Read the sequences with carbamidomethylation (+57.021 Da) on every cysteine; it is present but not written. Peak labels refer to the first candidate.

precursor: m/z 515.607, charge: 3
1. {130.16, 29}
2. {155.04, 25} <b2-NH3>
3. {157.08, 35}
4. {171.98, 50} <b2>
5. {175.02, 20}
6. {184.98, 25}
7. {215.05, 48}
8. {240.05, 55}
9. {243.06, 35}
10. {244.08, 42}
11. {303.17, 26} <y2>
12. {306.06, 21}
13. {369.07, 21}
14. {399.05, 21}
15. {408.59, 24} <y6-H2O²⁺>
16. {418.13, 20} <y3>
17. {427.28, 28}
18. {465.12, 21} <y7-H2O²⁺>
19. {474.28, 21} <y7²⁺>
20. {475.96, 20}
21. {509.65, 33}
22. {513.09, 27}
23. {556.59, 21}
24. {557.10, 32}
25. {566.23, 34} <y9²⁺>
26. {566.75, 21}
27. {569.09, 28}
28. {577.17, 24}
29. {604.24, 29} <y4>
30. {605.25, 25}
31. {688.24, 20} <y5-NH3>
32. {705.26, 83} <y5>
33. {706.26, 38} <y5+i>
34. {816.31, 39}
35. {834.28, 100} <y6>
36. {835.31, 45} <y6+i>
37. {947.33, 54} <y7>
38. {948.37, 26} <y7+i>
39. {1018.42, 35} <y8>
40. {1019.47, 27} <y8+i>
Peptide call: GNLELALETWDRK - 0.99
Mods: none
Calculated mass: 1543.7995 Da
Share of listed intensity explained: 51%
Backbone bonds with an ion: 9 of 12
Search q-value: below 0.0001
From protein: Sulfotransferase (Tery_1487, Q115P9)
Protein positions: 165-177
Precursor neutral mass: 1543.799 Da
Order not shown by the fragments: G1-N2, L3-E4, R12-K13

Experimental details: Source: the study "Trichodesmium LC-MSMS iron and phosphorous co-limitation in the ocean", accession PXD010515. Biological source: Trichodesmium erythraeum IMS101. Conditions of this sample: strain: IMS101. The protease used was trypsin. Source instrument: Orbitrap Fusion. The fragment scans are low resolution (about ±0.5 m/z).